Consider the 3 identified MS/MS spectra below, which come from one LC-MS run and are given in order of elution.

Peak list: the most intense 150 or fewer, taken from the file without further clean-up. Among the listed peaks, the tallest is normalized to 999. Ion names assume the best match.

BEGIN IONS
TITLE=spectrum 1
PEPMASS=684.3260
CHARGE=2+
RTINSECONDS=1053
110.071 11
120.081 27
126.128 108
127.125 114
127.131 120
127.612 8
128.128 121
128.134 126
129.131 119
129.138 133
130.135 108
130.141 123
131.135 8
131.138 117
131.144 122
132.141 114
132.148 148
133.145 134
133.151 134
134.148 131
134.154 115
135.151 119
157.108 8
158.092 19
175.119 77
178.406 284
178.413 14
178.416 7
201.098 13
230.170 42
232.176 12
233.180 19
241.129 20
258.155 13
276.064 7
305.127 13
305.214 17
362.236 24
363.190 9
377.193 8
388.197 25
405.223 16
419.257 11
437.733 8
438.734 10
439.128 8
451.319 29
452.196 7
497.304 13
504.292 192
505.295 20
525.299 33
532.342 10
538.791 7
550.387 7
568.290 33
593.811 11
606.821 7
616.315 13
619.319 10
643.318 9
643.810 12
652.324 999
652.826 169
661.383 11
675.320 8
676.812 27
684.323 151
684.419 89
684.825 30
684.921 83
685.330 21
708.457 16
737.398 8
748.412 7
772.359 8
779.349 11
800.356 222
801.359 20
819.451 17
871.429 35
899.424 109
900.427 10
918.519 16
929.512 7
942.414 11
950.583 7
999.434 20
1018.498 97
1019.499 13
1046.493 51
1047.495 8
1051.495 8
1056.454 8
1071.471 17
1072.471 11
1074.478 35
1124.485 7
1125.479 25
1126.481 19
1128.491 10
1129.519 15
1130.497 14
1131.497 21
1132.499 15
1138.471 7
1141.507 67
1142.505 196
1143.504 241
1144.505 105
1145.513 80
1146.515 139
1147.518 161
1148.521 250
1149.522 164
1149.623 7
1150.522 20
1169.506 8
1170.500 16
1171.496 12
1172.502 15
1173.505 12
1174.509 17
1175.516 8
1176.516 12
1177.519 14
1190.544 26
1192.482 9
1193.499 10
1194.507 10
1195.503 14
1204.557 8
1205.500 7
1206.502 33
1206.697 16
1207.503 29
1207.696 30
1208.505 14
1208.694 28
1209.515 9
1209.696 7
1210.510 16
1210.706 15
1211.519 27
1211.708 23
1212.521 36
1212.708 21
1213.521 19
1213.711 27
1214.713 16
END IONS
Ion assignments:
| m/z | ion |
|---|---|
| 175.12 | y1 +R |
| 568.29 | y4 +VFM(ox) |
| 362.24 | b1 +(tmtpro)-G |
| 525.30 | b2 +Y |
| 800.36 | b4 +C(cam)D |
| 899.42 | b5 +V |
| 1046.49 | b6 +F |
| 157.11 | y1-H2O |
| 158.09 | y1-NH3 |
| 258.16 | y2-CH4SO |
| 305.13 | y2-NH3 |
| 405.22 | y3-CH4SO |
| 452.20 | y3-NH3 |
| 504.29 | y4-CH4SO |
| 619.32 | y5-CH4SO |
| 779.35 | y6-CH4SO |
| 942.41 | y7-CH4SO |
| 497.30 | a2 |
| 772.36 | a4 |
| 871.43 | a5 |
| 1018.50 | a6 |
| 652.32 | precursor-CH4SO++ |
| 675.32 | precursor-H2O++ |
| 684.32 | precursor++ |
| 120.08 | immonium F |
| 305.21 | cleaved tag |
| 126.13 | reporter ion |
| 127.13 | reporter ion |
| 127.13 | reporter ion |
| 128.13 | reporter ion |
| 128.13 | reporter ion |
| 129.13 | reporter ion |
| 129.14 | reporter ion |
| 130.14 | reporter ion |
| 130.14 | reporter ion |
| 131.14 | reporter ion |
| 131.14 | reporter ion |
| 131.14 | reporter ion |
| 132.14 | reporter ion |
| 132.15 | reporter ion |
| 133.15 | reporter ion |
| 133.15 | reporter ion |
| 134.15 | reporter ion |
| 134.15 | reporter ion |
| 135.15 | reporter ion |
| 505.30 | y4-CH4SO isotope |
| 652.83 | precursor-CH4SO++ isotope |
| 684.83 | precursor++ isotope |
| 685.33 | precursor++ 2nd isotope |
| 801.36 | b4 isotope |
| 900.43 | b5 isotope |
| 1019.50 | a6 isotope |
| 1047.50 | b6 isotope |
Candidate sequences:
1. (tmtpro)-GYC(cam)DVFM(ox)R - 90%
PTMs: a TMTpro tag on the N-terminus, carbamidomethylation on C3 and oxidation on M7
Chemical formula: C53[13C]7H91N13[15N]2O17S2
Cleavages seen: 6 of 7
Probable second peptide in the scan: (tmtpro)-NLESAVK(tmtpro) (2+), giving y1 451.32, b2 532.34, y2 550.39, b3 661.38, y4 708.46, b4 748.41, b5 819.45, b6 918.52, y6 950.58

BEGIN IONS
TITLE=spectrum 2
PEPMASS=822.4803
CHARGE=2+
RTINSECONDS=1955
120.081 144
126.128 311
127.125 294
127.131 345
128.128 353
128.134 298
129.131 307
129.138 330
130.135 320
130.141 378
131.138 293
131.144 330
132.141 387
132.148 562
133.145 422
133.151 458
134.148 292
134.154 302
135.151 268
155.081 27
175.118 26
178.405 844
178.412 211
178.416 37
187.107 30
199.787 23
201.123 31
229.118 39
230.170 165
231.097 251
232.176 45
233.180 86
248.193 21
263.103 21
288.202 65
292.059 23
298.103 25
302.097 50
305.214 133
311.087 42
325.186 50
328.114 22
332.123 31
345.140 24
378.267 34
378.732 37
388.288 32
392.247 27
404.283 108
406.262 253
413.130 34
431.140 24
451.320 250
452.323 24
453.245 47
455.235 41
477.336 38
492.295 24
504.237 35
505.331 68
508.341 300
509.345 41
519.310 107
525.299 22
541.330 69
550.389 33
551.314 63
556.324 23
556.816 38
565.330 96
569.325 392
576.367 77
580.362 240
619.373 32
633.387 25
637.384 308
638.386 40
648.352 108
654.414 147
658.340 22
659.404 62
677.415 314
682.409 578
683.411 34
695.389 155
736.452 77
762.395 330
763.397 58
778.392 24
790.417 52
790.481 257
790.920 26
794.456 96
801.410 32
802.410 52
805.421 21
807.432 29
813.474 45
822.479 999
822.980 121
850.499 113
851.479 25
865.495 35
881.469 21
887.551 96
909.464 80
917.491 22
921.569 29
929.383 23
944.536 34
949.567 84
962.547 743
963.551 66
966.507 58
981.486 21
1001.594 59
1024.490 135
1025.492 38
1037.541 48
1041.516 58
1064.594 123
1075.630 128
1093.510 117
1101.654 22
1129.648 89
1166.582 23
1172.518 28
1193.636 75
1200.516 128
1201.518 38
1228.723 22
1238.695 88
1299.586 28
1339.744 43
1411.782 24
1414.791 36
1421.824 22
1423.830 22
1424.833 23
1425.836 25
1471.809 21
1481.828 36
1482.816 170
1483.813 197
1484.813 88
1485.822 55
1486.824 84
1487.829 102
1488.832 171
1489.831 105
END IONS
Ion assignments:
| m/z | ion |
|---|---|
| 451.32 | y1 +K(tmtpro) |
| 580.36 | y2 +E |
| 695.39 | y3 +D |
| 794.46 | y4 +V |
| 865.50 | y5 +A |
| 962.55 | y6 +P |
| 1075.63 | y7 +L |
| 1238.70 | y8 +Y |
| 406.26 | b1 +(tmtpro)-T |
| 569.33 | b2 +Y |
| 682.41 | b3 +L |
| 850.50 | b5 +PA |
| 949.57 | b6 +V |
| 1064.59 | b7 +D |
| 1193.64 | b8 +E |
| 944.54 | y6-H2O |
| 551.31 | b2-H2O |
| 378.27 | a1 |
| 541.33 | a2 |
| 654.41 | a3 |
| 921.57 | a6 |
| 813.47 | precursor-H2O++ |
| 822.48 | precursor++ |
| 305.21 | cleaved tag |
| 126.13 | reporter ion |
| 127.13 | reporter ion |
| 127.13 | reporter ion |
| 128.13 | reporter ion |
| 128.13 | reporter ion |
| 129.13 | reporter ion |
| 129.14 | reporter ion |
| 130.14 | reporter ion |
| 130.14 | reporter ion |
| 131.14 | reporter ion |
| 131.14 | reporter ion |
| 132.14 | reporter ion |
| 132.15 | reporter ion |
| 133.15 | reporter ion |
| 133.15 | reporter ion |
| 134.15 | reporter ion |
| 134.15 | reporter ion |
| 135.15 | reporter ion |
| 452.32 | y1 isotope |
| 683.41 | b3 isotope |
| 822.98 | precursor++ isotope |
| 963.55 | y6 isotope |
Candidate sequences:
1. (tmtpro)-TYLPAVDEK(tmtpro) - 99%
PTMs: a TMTpro tag on the N-terminus and a TMTpro tag on K9
Chemical formula: C63[13C]14H124N12[15N]4O22
Cleavages seen: 8 of 8

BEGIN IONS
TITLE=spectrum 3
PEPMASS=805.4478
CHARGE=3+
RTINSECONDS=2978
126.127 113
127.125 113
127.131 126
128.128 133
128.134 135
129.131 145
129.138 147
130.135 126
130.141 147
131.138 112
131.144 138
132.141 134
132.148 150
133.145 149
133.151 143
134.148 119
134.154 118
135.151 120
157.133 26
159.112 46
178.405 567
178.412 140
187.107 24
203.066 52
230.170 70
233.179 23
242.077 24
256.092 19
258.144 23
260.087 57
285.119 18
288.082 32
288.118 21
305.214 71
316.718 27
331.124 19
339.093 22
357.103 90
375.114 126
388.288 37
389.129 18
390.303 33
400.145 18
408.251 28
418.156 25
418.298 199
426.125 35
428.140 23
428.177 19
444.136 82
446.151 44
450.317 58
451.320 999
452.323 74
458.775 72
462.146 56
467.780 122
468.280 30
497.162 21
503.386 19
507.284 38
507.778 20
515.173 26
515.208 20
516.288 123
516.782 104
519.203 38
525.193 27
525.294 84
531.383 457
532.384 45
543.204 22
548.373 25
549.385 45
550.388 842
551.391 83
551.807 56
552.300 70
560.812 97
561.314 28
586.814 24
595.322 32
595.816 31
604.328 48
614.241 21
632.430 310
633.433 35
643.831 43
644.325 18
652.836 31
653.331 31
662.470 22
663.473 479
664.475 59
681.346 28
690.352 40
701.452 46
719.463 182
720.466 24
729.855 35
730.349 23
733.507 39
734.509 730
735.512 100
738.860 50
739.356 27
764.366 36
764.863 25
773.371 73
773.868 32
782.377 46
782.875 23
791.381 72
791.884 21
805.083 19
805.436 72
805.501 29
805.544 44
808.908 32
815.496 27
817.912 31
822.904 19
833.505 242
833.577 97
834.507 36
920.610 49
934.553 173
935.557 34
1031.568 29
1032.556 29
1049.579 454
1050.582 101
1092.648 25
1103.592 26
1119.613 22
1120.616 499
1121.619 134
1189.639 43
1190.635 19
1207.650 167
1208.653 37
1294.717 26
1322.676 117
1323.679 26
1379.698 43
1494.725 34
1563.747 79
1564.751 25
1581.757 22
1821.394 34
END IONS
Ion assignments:
| m/z | ion |
|---|---|
| 451.32 | y1 +K(tmtpro) |
| 550.39 | y2 +V |
| 663.47 | y3 +L |
| 734.51 | y4 +A |
| 833.58 | y5 +V |
| 920.61 | y6 +S |
| 1092.65 | y8 +GD |
| 1294.72 | y10 +SD |
| 418.30 | b1 +(tmtpro)-L |
| 531.38 | b2 +I |
| 632.43 | b3 +T |
| 719.46 | b4 +S |
| 833.51 | b5 +N |
| 934.55 | b6 +T |
| 1049.58 | b7 +D |
| 1120.62 | b8 +A |
| 1207.65 | b9 +S |
| 1322.68 | b10 +D |
| 1379.70 | b11 +G |
| 1494.73 | b12 +D |
| 1581.76 | b13 +S |
| 701.45 | b4-H2O |
| 815.50 | b5-H2O |
| 1031.57 | b7-H2O |
| 1032.56 | b7-NH3 |
| 1103.59 | b8-NH3 |
| 1189.64 | b9-H2O |
| 1563.75 | b13-H2O |
| 390.30 | a1 |
| 503.39 | a2 |
| 159.11 | internal-SV-CO |
| 187.11 | internal-SV |
| 203.07 | internal-SD |
| 242.08 | internal-SDG-H2O |
| 258.14 | internal-SVA |
| 260.09 | internal-SDG |
| 288.08 | internal-DGD |
| 288.12 | internal-TDA |
| 331.12 | internal-NTD |
| 375.11 | internal-SDGD |
| 389.13 | internal-DASD |
| 418.16 | internal-SNTD |
| 305.21 | cleaved tag |
| 126.13 | reporter ion |
| 127.13 | reporter ion |
| 127.13 | reporter ion |
| 128.13 | reporter ion |
| 128.13 | reporter ion |
| 129.13 | reporter ion |
| 129.14 | reporter ion |
| 130.14 | reporter ion |
| 130.14 | reporter ion |
| 131.14 | reporter ion |
| 131.14 | reporter ion |
| 132.14 | reporter ion |
| 132.15 | reporter ion |
| 133.15 | reporter ion |
| 133.15 | reporter ion |
| 134.15 | reporter ion |
| 134.15 | reporter ion |
| 135.15 | reporter ion |
| 452.32 | y1 isotope |
| 532.38 | b2 isotope |
| 551.39 | y2 isotope |
| 633.43 | b3 isotope |
| 664.48 | y3 isotope |
| 720.47 | b4 isotope |
| 735.51 | y4 isotope |
| 834.51 | b5 isotope |
| 935.56 | b6 isotope |
| 1050.58 | b7 isotope |
| 1121.62 | b8 isotope |
| 1190.64 | b9-H2O isotope |
| 1208.65 | b9 isotope |
| 1323.68 | b10 isotope |
| 1564.75 | b13-H2O isotope |
Candidate sequences:
1. (tmtpro)-LITSNTDASDGDSVALVK(tmtpro) - 99%
PTMs: a TMTpro tag on the N-terminus and a TMTpro tag on K18
Chemical formula: C91[13C]14H178N22[15N]4O37
Cleavages seen: 17 of 17

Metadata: Biological source: Homo sapiens. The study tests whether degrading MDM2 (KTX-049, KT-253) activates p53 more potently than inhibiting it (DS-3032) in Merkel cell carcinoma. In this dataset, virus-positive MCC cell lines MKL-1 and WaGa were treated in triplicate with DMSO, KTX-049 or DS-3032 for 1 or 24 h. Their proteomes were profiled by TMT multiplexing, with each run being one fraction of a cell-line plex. Proteolysis: trypsin. Precursors were fragmented using HCD; instrument: Orbitrap Fusion Lumos.